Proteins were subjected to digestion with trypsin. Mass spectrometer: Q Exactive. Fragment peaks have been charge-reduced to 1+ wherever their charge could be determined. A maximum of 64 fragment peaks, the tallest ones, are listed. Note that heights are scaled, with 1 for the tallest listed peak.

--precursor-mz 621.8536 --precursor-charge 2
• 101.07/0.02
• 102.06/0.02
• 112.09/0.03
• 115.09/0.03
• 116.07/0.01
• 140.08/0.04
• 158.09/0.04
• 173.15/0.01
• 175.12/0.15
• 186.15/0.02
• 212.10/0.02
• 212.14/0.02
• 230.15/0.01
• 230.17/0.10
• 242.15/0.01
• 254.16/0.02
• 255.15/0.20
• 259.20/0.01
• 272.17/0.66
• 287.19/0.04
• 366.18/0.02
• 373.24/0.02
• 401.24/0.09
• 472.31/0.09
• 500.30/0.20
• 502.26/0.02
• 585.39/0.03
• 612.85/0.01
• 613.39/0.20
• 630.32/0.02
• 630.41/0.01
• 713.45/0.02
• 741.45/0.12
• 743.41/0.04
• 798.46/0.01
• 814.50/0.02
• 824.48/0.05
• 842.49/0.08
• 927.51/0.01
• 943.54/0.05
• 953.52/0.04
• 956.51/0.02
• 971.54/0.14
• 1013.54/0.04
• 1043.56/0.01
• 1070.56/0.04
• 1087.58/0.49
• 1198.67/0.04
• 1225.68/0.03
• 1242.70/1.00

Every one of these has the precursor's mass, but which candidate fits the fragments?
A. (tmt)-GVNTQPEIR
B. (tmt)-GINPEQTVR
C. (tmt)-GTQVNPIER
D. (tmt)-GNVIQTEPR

Chosen: D ((tmt)-GNVIQTEPR).

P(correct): 99%
Fragment assignments: 175.12 (y1), 272.17 (y2), 502.26 (y4), 630.32 (y5), 743.41 (y6), 956.51 (y8), 287.19 (b1), 401.24 (b2), 500.30 (b3), 613.39 (b4), 741.45 (b5), 842.49 (b6), 971.54 (b7), 158.09 (y1-NH3), 254.16 (y2-H2O), 255.15 (y2-NH3), 824.48 (b6-H2O), 953.52 (b7-H2O), 259.20 (a1), 373.24 (a2), 472.31 (a3), 585.39 (a4), 713.45 (a5), 814.50 (a6), 943.54 (a7), 612.85 (parent-H2O 2+), 1242.70 (parent), 242.15 (internal IQ), 101.07 (immonium Q), 102.06 (immonium E), 112.09 (immonium R-NH3), 230.17 (cleaved tag)